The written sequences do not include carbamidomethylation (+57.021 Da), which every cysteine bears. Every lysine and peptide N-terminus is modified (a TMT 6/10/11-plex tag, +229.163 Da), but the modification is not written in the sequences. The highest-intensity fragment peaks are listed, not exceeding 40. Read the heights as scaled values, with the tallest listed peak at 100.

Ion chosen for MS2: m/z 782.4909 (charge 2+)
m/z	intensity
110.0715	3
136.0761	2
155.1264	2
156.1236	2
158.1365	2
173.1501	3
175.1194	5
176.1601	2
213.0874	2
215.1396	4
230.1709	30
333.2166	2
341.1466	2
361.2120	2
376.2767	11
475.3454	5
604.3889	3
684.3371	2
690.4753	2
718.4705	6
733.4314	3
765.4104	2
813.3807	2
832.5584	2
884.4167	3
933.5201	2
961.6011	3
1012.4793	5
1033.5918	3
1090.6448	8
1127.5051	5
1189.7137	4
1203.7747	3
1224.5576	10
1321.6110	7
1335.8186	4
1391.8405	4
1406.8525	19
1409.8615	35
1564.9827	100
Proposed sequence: MKIEEVK (confidence 90%)
Molecular formula: C62[13C]12H129N12[15N]3O18S
Theoretical neutral mass: 1562.9674 Da
Cleavages seen: 6 of 6
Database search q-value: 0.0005
Protein match: RuvB-like 1 (RUVBL1, Q9Y265)
Location: 1-7
Taxon: Homo sapiens
Annotated peaks: 230.1709 [intact tag], 333.2166 [a1], 361.2120 [b1], 376.2767 [y1], 475.3454 [y2], 604.3889 [y3], 690.4753 [a2], 718.4705 [b2], 733.4314 [y4], 1203.7747 [y6]

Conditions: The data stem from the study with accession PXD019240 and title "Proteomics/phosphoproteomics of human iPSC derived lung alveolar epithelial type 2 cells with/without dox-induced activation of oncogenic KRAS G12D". Taxon: Homo sapiens. Experimental condition: strain: iPSC line with NKX2-1 GFP and SFTPC tdTomato reporters; material: iPSC-derived alveolar epithelial type 2 cells; genotype: doxycycline-inducible KRAS G12D in AAVS1; extract: whole proteome; tmt mix: doxycycline vs vehicle. The proteins had been digested by trypsin. Source instrument: Q Exactive HF-X. Multiply charged fragments may be listed at their singly charged m/z, since the data were charge-deconvoluted.